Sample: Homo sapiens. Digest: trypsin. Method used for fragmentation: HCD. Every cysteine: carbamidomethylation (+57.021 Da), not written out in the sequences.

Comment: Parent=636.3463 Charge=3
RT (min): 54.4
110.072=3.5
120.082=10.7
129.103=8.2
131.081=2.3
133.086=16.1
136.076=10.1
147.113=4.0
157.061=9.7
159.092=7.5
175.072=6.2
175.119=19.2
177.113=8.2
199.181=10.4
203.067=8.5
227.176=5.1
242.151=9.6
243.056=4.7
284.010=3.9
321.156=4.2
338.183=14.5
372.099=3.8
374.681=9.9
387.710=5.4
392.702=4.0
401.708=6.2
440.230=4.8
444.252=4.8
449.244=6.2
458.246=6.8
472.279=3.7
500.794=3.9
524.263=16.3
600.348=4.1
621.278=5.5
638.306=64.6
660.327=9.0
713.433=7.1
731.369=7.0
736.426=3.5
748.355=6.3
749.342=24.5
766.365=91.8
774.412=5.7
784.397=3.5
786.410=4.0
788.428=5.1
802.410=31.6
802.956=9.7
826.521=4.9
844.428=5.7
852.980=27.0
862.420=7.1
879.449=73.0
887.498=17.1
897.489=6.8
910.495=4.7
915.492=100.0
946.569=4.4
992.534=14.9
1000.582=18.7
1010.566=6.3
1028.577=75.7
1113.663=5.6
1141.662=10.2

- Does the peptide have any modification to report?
  No reportable modification.

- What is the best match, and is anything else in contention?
  SDTSLRAALIIQNWYR
P(correct): 99%

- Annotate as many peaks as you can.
  136.076 immonium Y | 159.092 immonium W | 175.072 a2 | 175.119 y1 | 199.181 int(LI-28) | 203.067 b2 | 227.176 int(LI) | 242.151 int(IQ) | 321.156 y2-17 | 338.183 y2 | 392.702 b8-18(2+) | 401.708 b8(2+) | 440.230 y6(2+) | 449.244 b9-18(2+) | 458.246 b9(2+) | 524.263 y3 | 621.278 y4-17 | 638.306 y4 | 660.327 b6 | 731.369 b7 | 749.342 y5-17 | 766.365 y5 | 774.412 a8 | 784.397 b8-18 | 802.410 b8 | 852.980 y14(2+) | 862.420 y6-17 | 879.449 y6 | 887.498 a9 | 897.489 b9-18 | 910.495 y15(2+) | 915.492 b9 | 992.534 y7 | 1000.582 a10 | 1010.566 b10-18 | 1028.577 b10 | 1113.663 a11 | 1141.662 b11

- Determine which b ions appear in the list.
  b2, b6, b7, b8, b9, b10 and b11.

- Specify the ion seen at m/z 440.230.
  It is y6(2+) at m/z 440.230: the last 6 residues (IQNWYR), charge 2+.

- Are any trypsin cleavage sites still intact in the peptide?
  After R6; 1 in total.